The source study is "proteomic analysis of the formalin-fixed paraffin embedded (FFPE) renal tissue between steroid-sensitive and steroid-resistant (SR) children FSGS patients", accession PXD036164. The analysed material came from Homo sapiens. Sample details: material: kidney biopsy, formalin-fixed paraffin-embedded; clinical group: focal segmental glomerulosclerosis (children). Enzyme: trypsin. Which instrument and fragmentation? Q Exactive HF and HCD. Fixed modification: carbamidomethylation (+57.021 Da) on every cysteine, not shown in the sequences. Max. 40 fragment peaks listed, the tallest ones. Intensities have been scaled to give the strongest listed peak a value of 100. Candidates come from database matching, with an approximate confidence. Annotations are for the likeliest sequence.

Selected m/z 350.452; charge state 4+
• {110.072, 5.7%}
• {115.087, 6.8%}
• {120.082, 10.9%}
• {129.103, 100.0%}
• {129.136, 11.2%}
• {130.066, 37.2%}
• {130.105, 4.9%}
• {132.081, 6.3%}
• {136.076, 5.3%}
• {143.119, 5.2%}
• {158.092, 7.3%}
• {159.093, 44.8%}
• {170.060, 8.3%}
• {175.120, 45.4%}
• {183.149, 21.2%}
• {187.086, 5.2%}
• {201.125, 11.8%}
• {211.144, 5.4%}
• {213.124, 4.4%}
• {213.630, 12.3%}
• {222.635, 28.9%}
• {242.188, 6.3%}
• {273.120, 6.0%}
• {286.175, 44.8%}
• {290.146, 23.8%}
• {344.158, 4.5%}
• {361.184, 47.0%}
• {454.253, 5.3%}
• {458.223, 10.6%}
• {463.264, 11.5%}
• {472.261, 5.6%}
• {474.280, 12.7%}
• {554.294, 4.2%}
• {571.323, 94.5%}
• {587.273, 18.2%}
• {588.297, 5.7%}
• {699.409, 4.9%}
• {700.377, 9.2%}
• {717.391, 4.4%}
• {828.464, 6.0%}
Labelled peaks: y1-NH3 (158.092) | imm(W) (159.093) | y1 (175.120) | int PI-CO (183.149) | int PI (211.144) | int LK (242.188) | y2-NH3 (273.120) | b2 (286.175) | y2 (290.146) | y3-NH3 (344.158) | y3 (361.184) | b3-H2O (454.253) | b7 2+ (463.264) | b3 (472.261) | y5-NH3 (554.294) | y5 (571.323) | b4 (587.273) | y6 (699.409) | b5 (700.377) | b6 (828.464)
Candidate sequences:
1. K(me)E(me)WDLKPIADR	likely, 70%
2. KE(me)WD(me)LKPIADR	unlikely, 5%
3. anything else	unlikely, 25%
Positional isomers that this scan does not fully resolve.
Precursor neutral mass: 1397.779 Da